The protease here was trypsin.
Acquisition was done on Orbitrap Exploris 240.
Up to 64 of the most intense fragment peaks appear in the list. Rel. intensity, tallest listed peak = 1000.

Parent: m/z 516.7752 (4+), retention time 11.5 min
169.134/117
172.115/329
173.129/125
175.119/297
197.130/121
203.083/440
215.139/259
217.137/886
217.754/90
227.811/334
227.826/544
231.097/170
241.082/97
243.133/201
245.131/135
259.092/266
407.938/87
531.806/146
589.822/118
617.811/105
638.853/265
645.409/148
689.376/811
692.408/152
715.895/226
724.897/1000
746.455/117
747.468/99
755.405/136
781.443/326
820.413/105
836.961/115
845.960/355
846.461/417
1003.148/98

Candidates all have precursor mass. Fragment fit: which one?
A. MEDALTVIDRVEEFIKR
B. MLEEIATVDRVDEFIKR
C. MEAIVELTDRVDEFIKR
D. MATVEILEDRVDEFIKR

Candidate B.

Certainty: high
Interpreted peaks: y12(2+) = 724.897, a2 = 217.137, y11(2+) = 689.376, y14(2+) isotope = 846.461, y14(2+) = 845.960, y13(2+) = 781.443, y1 = 175.119, EE internal = 259.092, y10(2+) = 638.853, LE-CO internal = 215.139, y12-H2O(2+) = 715.895, LE internal = 243.133, EE-CO internal = 231.097, y5 = 692.408, y8(2+) = 531.806, b2 = 245.131, y14-H2O(2+) = 836.961, EE-H2O internal = 241.082